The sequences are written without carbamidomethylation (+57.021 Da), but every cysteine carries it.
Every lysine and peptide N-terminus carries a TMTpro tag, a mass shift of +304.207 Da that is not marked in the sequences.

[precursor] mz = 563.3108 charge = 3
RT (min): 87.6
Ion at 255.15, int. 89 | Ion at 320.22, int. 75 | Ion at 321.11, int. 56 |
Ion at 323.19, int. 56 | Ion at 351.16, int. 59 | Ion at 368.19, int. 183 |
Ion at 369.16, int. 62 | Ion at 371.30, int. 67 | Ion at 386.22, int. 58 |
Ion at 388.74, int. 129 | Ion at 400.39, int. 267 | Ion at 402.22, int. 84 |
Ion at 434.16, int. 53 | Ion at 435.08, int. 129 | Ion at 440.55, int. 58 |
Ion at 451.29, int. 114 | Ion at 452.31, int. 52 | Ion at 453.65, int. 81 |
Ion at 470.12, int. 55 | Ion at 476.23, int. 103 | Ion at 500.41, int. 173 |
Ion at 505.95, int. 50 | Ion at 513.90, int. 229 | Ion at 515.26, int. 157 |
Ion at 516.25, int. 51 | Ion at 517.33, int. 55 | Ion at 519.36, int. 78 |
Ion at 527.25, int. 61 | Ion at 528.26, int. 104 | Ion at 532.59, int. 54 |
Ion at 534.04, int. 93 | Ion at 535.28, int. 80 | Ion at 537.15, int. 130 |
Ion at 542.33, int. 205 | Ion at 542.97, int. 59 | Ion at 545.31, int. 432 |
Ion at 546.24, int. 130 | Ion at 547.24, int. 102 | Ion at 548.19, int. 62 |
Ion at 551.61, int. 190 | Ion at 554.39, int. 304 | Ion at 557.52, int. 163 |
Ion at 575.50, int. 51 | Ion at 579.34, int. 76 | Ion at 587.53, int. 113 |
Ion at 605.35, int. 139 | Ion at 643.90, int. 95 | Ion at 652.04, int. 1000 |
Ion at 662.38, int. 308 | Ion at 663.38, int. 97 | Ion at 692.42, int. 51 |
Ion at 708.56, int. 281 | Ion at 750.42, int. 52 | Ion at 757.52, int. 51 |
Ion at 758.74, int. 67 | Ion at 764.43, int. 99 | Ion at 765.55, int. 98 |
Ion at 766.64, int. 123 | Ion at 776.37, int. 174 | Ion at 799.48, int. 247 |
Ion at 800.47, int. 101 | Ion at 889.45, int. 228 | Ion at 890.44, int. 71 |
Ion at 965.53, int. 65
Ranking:
#1 NGENGIHFLLNR | 0.99
PTMs: only the fixed ones
Share of listed intensity explained: 34%
Bond coverage: 8 of 11
From protein: G-rich sequence factor 1 (GRSF1, Q12849)
Taxon: Homo sapiens
Explained peaks: y3+ at 402.22, y4+ at 515.26, y5+ at 662.38, y6+ at 799.48, y6++ at 400.39, y9++ at 542.33, b2+ at 476.23, b3+ at 605.35, b5+ at 776.37, b6+ at 889.45, b7++ at 513.90, b8++ at 587.53, b9++ at 643.90, b11++ at 757.52, prec-H2O+++ at 557.52, y4+ isotope at 516.25, y5+ isotope at 663.38, y6+ isotope at 800.47, b6+ isotope at 890.44

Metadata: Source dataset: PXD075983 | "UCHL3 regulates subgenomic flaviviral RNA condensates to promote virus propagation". Source species: Homo sapiens. The sample: strain: HEK293; material: streptavidin pulldown of cell lysate; extract: biotinylated proteins (BASU proximity labelling, streptavidin enrichment); mixed conditions: ZIKV sfRNA-BoxB or control RNA motif, Zika virus or mock infection. Digest: trypsin. Instrument and fragmentation method: Q Exactive HF, CID. Low-resolution MS/MS; allow 0.5 m/z on fragment masses.